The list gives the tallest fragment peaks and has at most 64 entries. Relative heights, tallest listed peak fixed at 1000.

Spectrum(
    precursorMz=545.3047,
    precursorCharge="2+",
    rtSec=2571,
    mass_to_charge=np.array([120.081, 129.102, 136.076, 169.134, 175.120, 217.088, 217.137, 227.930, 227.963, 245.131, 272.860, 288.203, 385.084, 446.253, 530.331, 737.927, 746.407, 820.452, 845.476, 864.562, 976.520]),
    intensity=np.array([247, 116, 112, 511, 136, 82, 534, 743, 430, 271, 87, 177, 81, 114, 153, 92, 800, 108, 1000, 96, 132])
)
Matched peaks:
175.12: y1
217.14: a2
245.13: b2
288.20: y2
530.33: y4
746.41: y6
845.48: y7
976.52: y8
Proposed sequence: LMVSELELR
Certainty: 99%
Next best: nothing close
Chemical formula: C47H84N12O15S; Calculated mass: 1088.5900 Da; Explained intensity: 53%; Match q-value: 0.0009; Precursor neutral mass: 1088.595 Da; Residues whose order the peaks leave open: S4-E5, L6-E7

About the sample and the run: Species listed for the study: Mus musculus and Heterocephalus glaber. Peptides were produced with trypsin as the protease. Precursors were fragmented using HCD; instrument: Orbitrap Exploris 480.